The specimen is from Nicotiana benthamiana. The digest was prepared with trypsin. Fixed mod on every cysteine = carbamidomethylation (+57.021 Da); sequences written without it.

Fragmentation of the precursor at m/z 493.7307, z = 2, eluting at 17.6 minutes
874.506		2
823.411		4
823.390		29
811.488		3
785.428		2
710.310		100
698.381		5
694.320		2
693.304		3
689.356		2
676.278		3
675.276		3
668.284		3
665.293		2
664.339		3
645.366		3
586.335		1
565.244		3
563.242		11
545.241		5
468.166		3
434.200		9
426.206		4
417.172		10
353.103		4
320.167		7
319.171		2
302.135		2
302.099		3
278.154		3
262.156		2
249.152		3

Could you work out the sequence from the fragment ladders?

The precursor ion at m/z 493.7307 carries charge 2+, so its neutral mass is 985.447 Da.

Start at 19.018 (water plus a proton) and follow the y series from the C-terminus:
y2 262.156: +243.138 = tentatively D + K, or R + S, order unknown
y3 319.171: +57.015 = G
y4 434.200: +115.029 = D
y5 563.242: +129.042 = E
y6 710.310: +147.068 = F
y7 823.390: +113.080 = L/I
Last y -> MH+ (whole peptide): 163.06 = Y

Together the steps give YLFEDG<gap 243.138>, with each open stretch written as its mass. L is written for L/I.

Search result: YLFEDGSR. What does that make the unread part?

243.138 Da is SR, whose residues add up to 243.133.
Whole peptide: calculated 985.451 Da, measured 985.447.

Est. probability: 99%
Ion assignments: y2 = 262.156 | int(EDG) = 302.099 | y3 = 319.171 | y4-NH3 = 417.172 | y4 = 434.200 | y5-H2O = 545.241 | y5 = 563.242 | b5 = 668.284 | y6 = 710.310 | y7 = 823.390